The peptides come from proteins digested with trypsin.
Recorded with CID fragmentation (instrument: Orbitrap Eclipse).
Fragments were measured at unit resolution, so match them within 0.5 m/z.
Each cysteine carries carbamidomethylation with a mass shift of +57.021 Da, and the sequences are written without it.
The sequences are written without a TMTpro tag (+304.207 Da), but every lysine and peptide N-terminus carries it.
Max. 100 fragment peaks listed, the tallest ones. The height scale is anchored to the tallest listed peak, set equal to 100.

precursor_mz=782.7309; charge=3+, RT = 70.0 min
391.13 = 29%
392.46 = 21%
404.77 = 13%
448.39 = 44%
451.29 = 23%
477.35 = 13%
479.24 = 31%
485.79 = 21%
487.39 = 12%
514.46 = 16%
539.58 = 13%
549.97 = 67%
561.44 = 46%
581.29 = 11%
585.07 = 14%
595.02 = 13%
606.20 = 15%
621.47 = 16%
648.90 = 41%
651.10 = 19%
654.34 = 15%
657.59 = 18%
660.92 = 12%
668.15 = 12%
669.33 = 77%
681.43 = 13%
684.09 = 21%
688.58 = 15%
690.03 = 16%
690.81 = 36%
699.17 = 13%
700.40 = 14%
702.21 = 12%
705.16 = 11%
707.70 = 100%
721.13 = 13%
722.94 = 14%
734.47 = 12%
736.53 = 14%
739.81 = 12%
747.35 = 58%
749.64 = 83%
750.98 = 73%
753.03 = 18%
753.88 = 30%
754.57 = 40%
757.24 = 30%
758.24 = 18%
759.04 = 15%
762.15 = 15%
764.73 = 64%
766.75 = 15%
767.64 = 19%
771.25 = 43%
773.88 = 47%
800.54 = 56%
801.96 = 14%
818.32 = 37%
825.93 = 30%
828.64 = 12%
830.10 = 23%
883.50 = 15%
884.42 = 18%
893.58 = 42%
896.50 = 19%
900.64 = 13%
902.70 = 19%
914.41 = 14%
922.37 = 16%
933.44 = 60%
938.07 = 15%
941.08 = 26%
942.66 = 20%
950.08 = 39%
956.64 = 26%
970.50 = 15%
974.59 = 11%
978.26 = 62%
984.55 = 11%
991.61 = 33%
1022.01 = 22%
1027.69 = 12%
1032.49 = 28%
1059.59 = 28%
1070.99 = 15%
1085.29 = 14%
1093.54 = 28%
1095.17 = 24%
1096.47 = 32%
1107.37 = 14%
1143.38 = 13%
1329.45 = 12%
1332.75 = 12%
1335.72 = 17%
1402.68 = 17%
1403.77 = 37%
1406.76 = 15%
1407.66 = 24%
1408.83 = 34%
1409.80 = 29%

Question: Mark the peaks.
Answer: 391.13 y3 +SER, 448.39 y4 +G, 561.44 y5 +L, 747.35 y7 +GE, 818.32 y8 +A, 933.44 y9 +D, 1032.49 y10 +V, 581.29 y11(2+) +E, 978.26 y20(2+), 479.24 b2 +SS, 883.50 b6, 970.50 b7 +S, 1027.69 b8 +G, 707.70 b12(2+), 764.73 b13(2+) +D, 800.54 b14(2+) +A, 893.58 b16(2+) +GE, 950.08 b17(2+) +L, 1022.01 b19(2+) +GS, 648.90 b11-H2O(2+), 451.29 a2

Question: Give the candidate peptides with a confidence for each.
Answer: SSPPPLSGASEVDAGELGSER - 0.99